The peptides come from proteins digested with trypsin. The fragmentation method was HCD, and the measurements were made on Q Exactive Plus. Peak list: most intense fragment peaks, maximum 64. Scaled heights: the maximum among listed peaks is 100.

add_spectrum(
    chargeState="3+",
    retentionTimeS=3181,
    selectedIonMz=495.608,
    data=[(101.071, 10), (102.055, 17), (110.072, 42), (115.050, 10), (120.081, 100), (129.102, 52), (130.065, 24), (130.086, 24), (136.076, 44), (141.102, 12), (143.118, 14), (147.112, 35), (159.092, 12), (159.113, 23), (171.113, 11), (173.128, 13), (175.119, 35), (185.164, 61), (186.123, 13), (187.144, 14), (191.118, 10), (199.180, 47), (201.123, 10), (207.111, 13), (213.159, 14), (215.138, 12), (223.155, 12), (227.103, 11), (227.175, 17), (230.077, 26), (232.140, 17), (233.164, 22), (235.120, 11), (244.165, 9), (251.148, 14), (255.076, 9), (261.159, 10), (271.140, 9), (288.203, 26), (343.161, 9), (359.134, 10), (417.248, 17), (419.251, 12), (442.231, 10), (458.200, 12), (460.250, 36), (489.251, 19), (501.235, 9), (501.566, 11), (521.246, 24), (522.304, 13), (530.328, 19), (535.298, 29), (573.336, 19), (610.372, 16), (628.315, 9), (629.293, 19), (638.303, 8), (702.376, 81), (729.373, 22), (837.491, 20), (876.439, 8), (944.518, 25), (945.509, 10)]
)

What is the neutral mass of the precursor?
The m/z less the proton mass (1.00728), all multiplied by 3, is 1483.802 Da.

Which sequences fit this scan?
VLDNVK[+114.0429]GDIELR
Probability: 0.99
Not ruled out: none in contention

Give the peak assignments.
102.06 [imm E]; 175.12 [y1]; 185.16 [a2]; 213.16 [b2]; 288.20 [y2]; 343.16 [int LDN]; 417.25 [y3]; 442.23 [b4]; 522.30 [y8²⁺]; 530.33 [y4]; 628.32 [y10-NH3²⁺]; 702.38 [y6]; 944.52 [y7]

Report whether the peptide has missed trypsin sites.
Count: 0.

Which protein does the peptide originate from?
ABC transporter B family member 4 (ABCB4, O80725), residues 1034 to 1045; number of other genes with the same peptide: 3.

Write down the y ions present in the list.
y1, y2, y3, y4, y6, y7 and y8.

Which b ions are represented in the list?
b2 and b4.